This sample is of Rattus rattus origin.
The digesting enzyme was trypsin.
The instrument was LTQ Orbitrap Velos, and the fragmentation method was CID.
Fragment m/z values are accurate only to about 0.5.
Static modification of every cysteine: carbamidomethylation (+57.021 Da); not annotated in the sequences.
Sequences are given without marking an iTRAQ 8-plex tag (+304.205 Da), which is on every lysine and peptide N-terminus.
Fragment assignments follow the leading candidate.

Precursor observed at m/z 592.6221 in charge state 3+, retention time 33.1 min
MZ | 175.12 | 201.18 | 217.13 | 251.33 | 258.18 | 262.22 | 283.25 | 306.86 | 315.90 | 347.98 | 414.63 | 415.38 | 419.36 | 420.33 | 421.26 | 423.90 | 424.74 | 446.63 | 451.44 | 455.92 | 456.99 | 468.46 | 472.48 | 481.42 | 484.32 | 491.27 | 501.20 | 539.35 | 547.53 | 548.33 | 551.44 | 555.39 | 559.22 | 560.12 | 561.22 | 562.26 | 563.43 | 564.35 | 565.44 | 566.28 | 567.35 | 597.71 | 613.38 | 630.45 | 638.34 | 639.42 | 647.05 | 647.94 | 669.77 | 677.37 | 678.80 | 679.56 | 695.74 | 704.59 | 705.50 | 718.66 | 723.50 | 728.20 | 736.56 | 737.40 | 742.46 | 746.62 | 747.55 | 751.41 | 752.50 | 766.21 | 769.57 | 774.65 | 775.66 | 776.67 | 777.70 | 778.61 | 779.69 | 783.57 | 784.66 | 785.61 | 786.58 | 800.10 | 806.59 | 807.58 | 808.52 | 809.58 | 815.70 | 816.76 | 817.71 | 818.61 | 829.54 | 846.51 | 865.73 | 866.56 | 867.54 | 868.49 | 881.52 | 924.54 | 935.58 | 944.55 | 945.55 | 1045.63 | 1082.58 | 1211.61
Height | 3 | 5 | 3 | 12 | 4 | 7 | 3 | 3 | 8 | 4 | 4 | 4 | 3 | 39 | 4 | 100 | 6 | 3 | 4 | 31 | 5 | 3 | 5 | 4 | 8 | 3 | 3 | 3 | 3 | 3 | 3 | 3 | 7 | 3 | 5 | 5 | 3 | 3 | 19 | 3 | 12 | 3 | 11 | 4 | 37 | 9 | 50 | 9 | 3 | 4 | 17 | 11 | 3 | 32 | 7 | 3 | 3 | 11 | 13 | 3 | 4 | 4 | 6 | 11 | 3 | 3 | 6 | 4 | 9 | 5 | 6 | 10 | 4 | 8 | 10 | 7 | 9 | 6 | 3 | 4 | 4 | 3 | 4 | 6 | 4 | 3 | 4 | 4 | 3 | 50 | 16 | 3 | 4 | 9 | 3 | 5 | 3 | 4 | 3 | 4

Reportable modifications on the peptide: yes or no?
Yes, namely oxidation on M11.

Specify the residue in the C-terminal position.
Arginine, R.

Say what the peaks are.
y1 175.12
y4 565.44
y7 2+ 455.92
y11 2+ 678.80
b1 420.33
b2 567.35
b3 638.34
b4 751.41
b5 866.56
b7 1082.58
b8 1211.61
b10 2+ 728.20
a2 539.35
b1 iso1 421.26
y4 iso1 566.28
b3 iso1 639.42
b4 iso1 752.50
b5 iso1 867.54

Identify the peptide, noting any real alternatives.
- DFALDSEESRM[Oxidation]R	99%

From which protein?
CCR4-NOT transcription complex, subunit 1 (Cnot1, G3V7M0, Rattus norvegicus), residues 1427 to 1438.

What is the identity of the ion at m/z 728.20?
The peak at m/z 728.20 comes from b10 2+, that is, the first 10 residues (DFALDSEESR), charge 2+.

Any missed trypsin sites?
1; cleavage was missed after R10.